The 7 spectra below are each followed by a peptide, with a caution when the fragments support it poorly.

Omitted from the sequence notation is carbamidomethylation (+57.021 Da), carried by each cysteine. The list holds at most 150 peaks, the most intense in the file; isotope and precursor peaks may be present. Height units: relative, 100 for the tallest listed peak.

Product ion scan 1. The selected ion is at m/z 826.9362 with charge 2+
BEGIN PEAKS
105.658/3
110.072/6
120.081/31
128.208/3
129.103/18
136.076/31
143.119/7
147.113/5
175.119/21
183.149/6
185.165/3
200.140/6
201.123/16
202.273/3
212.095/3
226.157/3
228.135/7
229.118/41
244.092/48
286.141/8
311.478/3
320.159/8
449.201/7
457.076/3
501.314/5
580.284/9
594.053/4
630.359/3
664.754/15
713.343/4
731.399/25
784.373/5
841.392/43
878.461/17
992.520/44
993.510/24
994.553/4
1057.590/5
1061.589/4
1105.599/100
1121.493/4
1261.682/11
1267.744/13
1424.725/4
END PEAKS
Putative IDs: {"VEYGVLNFTENVLR": "very strong, 99%"}
Explained peaks: immonium F (120.081); immonium Y (136.076); y1 (175.119); internal LN-CO (200.140); a2 (201.123); internal LN (228.135); b2 (229.118); internal EN (244.092); internal YGV (320.159); b4 (449.201); y4 (501.314); y5 (630.359); y6 (731.399); y7 (878.461); y8 (992.520); y9 (1105.599); y11 (1261.682); y12 (1424.725)

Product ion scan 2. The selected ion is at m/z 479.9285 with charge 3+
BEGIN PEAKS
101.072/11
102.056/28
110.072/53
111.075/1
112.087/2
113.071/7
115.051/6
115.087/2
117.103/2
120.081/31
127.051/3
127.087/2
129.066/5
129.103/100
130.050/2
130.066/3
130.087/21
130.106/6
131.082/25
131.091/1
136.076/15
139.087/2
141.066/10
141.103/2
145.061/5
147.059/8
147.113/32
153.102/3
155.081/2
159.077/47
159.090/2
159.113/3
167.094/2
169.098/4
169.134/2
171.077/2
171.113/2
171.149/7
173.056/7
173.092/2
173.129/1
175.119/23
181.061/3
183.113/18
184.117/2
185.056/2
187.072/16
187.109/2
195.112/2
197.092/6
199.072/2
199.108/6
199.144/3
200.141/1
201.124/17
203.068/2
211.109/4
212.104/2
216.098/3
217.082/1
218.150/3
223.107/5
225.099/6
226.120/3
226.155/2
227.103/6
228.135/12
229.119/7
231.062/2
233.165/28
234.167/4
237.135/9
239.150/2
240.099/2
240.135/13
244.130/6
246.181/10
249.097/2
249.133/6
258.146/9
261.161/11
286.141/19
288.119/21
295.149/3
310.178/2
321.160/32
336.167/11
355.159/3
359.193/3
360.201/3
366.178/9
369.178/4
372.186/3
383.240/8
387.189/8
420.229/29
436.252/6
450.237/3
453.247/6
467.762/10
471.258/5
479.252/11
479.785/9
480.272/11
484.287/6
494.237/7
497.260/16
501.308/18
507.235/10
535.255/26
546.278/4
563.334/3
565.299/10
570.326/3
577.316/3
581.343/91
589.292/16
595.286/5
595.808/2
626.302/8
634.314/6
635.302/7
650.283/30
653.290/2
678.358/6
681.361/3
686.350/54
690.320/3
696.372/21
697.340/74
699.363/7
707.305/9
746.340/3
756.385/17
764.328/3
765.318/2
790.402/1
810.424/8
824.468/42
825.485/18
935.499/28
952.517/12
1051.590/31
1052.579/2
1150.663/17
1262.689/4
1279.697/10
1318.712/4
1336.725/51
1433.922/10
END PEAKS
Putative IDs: {"TGEVVQKDPTHVK": "very strong, 99%"}
Explained peaks: immonium Q (101.072); immonium E (102.056); immonium H (110.072); immonium H iso1 (111.075); y1-H2O (129.103); y1-NH3 (130.087); a2 (131.082); y1-NH3 iso1 (131.091); b2-H2O (141.066); y1 (147.113); b2 (159.077); y2 (246.181); internal GEV (286.141); b3 (288.119); internal PTH (336.167); a4 (359.193); b4-H2O (369.178); internal QKD (372.186); y3 (383.240); b4 (387.189); y8-H2O²⁺ (467.762); internal VQKD (471.258); y4 (484.287); y5-H2O (563.334); y5 (581.343); y6-H2O (678.358); y6 (696.372); y7 (824.468); y8-NH3 (935.499); y8 (952.517); y9 (1051.590); y10 (1150.663); y11-NH3 (1262.689); y11 (1279.697); y12-H2O (1318.712); y12 (1336.725)

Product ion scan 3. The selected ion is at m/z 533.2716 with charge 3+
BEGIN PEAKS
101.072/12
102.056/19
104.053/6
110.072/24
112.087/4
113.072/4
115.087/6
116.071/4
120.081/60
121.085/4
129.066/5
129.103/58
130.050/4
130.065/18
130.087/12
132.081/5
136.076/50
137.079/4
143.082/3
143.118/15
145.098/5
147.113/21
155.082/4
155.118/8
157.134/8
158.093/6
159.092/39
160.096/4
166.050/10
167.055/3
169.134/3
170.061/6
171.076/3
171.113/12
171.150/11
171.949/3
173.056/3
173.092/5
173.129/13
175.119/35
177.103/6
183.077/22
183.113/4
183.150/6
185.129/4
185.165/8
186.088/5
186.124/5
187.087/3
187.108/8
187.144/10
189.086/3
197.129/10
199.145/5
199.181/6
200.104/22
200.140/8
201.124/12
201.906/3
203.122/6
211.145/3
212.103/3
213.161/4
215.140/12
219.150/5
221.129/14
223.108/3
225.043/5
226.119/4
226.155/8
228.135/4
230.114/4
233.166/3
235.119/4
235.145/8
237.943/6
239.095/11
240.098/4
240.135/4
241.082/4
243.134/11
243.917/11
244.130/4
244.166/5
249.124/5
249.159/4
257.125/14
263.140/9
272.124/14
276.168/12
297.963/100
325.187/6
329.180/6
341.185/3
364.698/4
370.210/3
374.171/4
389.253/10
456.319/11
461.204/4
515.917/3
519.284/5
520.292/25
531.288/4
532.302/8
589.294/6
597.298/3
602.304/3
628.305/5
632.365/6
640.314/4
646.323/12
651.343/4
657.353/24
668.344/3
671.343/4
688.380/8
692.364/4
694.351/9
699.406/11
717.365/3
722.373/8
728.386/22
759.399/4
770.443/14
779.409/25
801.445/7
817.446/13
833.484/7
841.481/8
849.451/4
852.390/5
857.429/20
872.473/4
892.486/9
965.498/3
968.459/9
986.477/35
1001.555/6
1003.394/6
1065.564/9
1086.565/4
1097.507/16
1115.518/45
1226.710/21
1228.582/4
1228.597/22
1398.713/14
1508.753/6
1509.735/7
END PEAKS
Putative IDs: {"AQGLLEEEAHMITR": "very strong, 99%"}
Explained peaks: immonium Q (101.072); immonium E (102.056); immonium M (104.053); immonium H (110.072); immonium R-NH3 (112.087); y1-NH3 (158.093); y1 (175.119); b2-NH3 (183.077); y3-H2O²⁺ (186.124); b2 (200.104); b3 (257.125); y2 (276.168); y5²⁺ (329.180); y6²⁺ (364.698); b4 (370.210); y3 (389.253); y4 (520.292); y5 (657.353); y11²⁺ (671.343); y6 (728.386); y7 (857.429); y8-H2O (968.459); y8 (986.477); y9-H2O (1097.507); y9 (1115.518); y10 (1228.597); y12 (1398.713); y13-H2O (1508.753); y13-NH3 (1509.735)

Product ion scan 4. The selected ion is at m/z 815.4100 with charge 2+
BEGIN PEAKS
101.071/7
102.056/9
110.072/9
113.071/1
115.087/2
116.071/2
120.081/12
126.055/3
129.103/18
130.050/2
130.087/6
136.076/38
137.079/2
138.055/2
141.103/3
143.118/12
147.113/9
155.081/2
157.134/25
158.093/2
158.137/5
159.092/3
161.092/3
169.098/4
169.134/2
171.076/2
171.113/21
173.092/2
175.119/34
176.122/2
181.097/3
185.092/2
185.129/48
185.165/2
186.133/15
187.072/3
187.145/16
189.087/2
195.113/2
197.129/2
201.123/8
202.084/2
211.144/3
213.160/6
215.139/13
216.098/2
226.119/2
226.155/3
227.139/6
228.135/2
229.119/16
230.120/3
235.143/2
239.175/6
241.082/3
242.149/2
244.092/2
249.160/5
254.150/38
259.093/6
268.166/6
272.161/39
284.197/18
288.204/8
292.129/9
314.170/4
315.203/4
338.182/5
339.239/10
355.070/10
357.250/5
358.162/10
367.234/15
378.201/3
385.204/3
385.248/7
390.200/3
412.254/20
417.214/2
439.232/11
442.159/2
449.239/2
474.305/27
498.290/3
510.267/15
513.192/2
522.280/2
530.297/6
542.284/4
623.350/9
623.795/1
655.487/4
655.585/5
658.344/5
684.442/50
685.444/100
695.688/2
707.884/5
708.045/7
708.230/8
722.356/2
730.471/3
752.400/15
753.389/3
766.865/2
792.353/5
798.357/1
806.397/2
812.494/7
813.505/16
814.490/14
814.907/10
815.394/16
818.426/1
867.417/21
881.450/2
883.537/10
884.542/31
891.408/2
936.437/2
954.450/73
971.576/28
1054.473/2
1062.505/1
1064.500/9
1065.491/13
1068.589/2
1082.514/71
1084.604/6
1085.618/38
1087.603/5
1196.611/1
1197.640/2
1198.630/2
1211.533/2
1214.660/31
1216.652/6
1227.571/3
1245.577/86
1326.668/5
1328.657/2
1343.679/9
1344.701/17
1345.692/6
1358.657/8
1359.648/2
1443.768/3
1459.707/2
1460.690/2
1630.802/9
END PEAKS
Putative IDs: {"VATLYQSDELATYR": "very strong, 99%"}
Explained peaks: immonium Q (101.071); immonium E (102.056); immonium Y (136.076); immonium Y iso1 (137.079); a2 (143.118); internal AT-H2O (155.081); internal LA-CO (157.134); y1-NH3 (158.093); internal LA-CO iso1 (158.137); b2 (171.113); internal AT (173.092); y1 (175.119); y1 iso1 (176.122); internal LA (185.129); internal LA iso1 (186.133); internal TL-CO (187.145); internal TL-H2O (197.129); internal TL (215.139); internal QS (216.098); b3-H2O (254.150); b3 (272.161); internal YQ (292.129); internal ELA (314.170); y2 (338.182); a4 (357.250); internal DEL (358.162); b4-H2O (367.234); internal TLY (378.201); b4 (385.248); y3 (439.232); internal ATLY (449.239); y4 (510.267); b5-H2O (530.297); y5 (623.350); y6 (752.400); parent-H2O²⁺ (806.397); y7 (867.417); y8-H2O (936.437); y8 (954.450); y9-H2O (1064.500); y9-NH3 (1065.491); y9 (1082.514); y10-H2O (1227.571); y10 (1245.577); y11 (1358.657); y12 (1459.707)

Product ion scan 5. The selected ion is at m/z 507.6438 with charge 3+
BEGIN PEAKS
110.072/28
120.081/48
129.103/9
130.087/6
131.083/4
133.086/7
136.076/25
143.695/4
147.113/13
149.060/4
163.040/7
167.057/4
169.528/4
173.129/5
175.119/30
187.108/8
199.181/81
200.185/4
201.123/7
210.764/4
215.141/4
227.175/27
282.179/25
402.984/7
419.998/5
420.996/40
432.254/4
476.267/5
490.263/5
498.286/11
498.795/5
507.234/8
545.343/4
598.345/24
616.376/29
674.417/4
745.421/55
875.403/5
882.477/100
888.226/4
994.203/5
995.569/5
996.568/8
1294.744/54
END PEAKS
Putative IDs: {"LLVSILHEALSAVR": "very strong, 99%"}
Explained peaks: immonium H (110.072); internal SI-CO (173.129); y1 (175.119); internal VS (187.108); a2 (199.181); a2 iso1 (200.185); internal SI (201.123); b2 (227.175); y4 (432.254); y9²⁺ (498.286); y5 (545.343); y11²⁺ (598.345); y6 (616.376); y7 (745.421); y8 (882.477); y9 (995.569); y12 (1294.744)

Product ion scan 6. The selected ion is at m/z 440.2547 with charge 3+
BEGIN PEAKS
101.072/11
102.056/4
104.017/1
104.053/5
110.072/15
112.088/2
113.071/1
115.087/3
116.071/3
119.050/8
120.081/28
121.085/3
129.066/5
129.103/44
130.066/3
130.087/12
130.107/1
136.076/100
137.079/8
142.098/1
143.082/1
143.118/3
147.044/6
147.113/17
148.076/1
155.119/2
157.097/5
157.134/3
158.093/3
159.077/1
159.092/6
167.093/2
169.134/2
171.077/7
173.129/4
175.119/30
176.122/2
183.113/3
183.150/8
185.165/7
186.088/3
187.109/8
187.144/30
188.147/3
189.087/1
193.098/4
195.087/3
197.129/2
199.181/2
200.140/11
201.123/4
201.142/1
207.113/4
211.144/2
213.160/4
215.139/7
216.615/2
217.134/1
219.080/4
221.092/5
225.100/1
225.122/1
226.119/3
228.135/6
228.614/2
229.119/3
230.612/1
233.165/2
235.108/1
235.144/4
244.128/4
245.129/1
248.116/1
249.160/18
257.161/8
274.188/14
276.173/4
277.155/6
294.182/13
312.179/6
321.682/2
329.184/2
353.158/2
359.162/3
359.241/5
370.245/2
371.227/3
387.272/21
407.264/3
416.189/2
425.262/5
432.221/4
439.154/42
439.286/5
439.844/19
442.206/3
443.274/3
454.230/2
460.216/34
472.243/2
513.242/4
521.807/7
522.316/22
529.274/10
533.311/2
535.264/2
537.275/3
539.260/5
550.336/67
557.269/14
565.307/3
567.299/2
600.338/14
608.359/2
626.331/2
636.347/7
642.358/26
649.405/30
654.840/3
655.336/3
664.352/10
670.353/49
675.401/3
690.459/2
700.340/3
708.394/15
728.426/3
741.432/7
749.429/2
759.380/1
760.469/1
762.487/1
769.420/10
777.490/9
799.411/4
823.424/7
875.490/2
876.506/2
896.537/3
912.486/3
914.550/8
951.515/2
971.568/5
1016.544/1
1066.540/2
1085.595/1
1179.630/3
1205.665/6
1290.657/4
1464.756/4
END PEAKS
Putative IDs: {"SRDTPLVYLVR": "very strong, 99%"}
Explained peaks: immonium R-NH3 (112.088); immonium Y (136.076); immonium Y iso1 (137.079); y1-NH3 (158.093); y1 (175.119); y1 iso1 (176.122); b4²⁺ (230.612); y2-NH3 (257.161); y2 (274.188); y3-NH3 (370.245); y3 (387.272); a4 (432.221); b4-H2O (442.206); b4 (460.216); a5 (529.274); y4-NH3 (533.311); b5-H2O (539.260); y4 (550.336); b5 (557.269); a6 (642.358); y5 (649.405); b6 (670.353); a7 (741.432); y6 (762.487); b7 (769.420)

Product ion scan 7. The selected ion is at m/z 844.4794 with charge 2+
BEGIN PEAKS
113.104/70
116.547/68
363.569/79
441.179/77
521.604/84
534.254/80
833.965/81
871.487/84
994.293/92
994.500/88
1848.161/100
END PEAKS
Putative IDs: {"YVLPSLTPLMAEVVR": "weak, 60%", "another sequence or form": "weak, 40%"}
Explained peaks: b8 (871.487)

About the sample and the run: Derived from Trypanosoma brucei. Cleavage enzyme: trypsin. Which instrument? Q Exactive. Charge deconvolution was applied to those fragments whose charge was readable.